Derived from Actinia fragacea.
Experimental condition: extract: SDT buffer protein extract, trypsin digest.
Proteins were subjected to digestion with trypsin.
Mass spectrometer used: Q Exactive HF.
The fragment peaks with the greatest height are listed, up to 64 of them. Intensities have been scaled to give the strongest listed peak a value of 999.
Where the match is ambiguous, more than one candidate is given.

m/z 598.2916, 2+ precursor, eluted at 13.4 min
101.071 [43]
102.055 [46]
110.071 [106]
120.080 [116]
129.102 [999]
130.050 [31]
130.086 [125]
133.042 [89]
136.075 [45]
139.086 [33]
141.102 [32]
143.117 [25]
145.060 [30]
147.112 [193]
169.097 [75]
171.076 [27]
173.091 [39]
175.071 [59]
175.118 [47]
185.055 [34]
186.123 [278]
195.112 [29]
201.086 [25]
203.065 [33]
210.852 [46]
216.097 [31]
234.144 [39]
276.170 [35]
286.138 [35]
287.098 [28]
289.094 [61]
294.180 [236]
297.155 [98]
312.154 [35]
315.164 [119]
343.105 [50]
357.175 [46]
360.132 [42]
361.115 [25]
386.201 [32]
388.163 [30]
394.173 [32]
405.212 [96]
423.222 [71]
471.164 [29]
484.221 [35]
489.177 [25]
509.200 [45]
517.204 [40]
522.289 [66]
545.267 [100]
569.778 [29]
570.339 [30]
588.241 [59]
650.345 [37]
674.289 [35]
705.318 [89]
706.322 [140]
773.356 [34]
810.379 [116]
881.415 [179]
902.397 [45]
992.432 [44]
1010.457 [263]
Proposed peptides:
#1 GKEAC[Carbamidomethyl]QVEFK [99%]
Chemical formula: C51H82N14O17S | Matched intensity: 74% | Bonds covered: 9 of 9 | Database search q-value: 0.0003
Marked peaks:
101.071 [43] [imm Q]
102.055 [46] [imm E]
110.071 [106] [unassigned]
120.080 [116] [imm F]
129.102 [999] [y1-H2O]
130.050 [31] [unassigned]
130.086 [125] [y1-NH3]
133.042 [89] [imm C(cam)]
136.075 [45] [unassigned]
139.086 [33] [unassigned]
141.102 [32] [unassigned]
143.117 [25] [unassigned]
145.060 [30] [unassigned]
147.112 [193] [y1]
169.097 [75] [b2-NH3]
171.076 [27] [unassigned]
173.091 [39] [int EA-CO]
175.071 [59] [unassigned]
175.118 [47] [unassigned]
185.055 [34] [unassigned]
186.123 [278] [b2]
195.112 [29] [unassigned]
201.086 [25] [int EA]
203.065 [33] [unassigned]
210.852 [46] [unassigned]
216.097 [31] [unassigned]
234.144 [39] [unassigned]
276.170 [35] [y2-H2O]
286.138 [35] [unassigned]
287.098 [28] [unassigned]
289.094 [61] [int C[Carbamidomethyl]Q]
294.180 [236] [y2]
297.155 [98] [b3-H2O]
312.154 [35] [unassigned]
315.164 [119] [b3]
343.105 [50] [int EAC[Carbamidomethyl]-H2O]
357.175 [46] [int QVE]
360.132 [42] [int AC[Carbamidomethyl]Q]
361.115 [25] [int EAC[Carbamidomethyl]]
386.201 [32] [b4]
388.163 [30] [int C[Carbamidomethyl]QV]
394.173 [32] [unassigned]
405.212 [96] [y3-H2O]
423.222 [71] [y3]
471.164 [29] [unassigned]
484.221 [35] [unassigned]
489.177 [25] [int EAC[Carbamidomethyl]Q]
509.200 [45] [unassigned]
517.204 [40] [int C[Carbamidomethyl]QVE]
522.289 [66] [y4]
545.267 [100] [unassigned]
569.778 [29] [y9++]
570.339 [30] [unassigned]
588.241 [59] [unassigned]
650.345 [37] [y5]
674.289 [35] [b6]
705.318 [89] [unassigned]
706.322 [140] [unassigned]
773.356 [34] [b7]
810.379 [116] [y6]
881.415 [179] [y7]
902.397 [45] [b8]
992.432 [44] [unassigned]
1010.457 [263] [y8]